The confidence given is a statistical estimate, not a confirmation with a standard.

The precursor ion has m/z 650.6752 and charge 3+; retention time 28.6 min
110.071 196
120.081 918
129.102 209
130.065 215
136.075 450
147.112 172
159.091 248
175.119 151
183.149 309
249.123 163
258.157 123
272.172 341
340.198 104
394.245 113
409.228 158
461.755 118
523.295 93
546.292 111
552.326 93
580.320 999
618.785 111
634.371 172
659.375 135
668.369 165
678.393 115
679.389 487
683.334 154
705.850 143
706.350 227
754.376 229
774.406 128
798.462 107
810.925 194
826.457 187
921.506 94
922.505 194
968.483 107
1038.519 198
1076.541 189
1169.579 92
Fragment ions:
immonium Y: 136.075
y7: 754.376
y15^2 iso1: 706.350
y1-18: 129.102
y11: 1038.519
y1: 147.112
b8: 668.369
y6: 683.334
y15^2: 705.850
b6-17: 523.295
Leading candidate: QAAVLGAGIMGGGIAYQSASK
Certainty: 90%
Monoisotopic mass: 1949.0040 Da
Precursor mass error: -0.1 ppm
Backbone bonds with an ion: 6 of 20
Measured neutral mass: 1949.004 Da
Order taken from the database: Q1-G6, A7-G8, I9-M10, G11-I14, Y16-S20

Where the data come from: Peptides were generated by digestion with trypsin. Data were collected with HCD fragmentation on Orbitrap Exploris 480.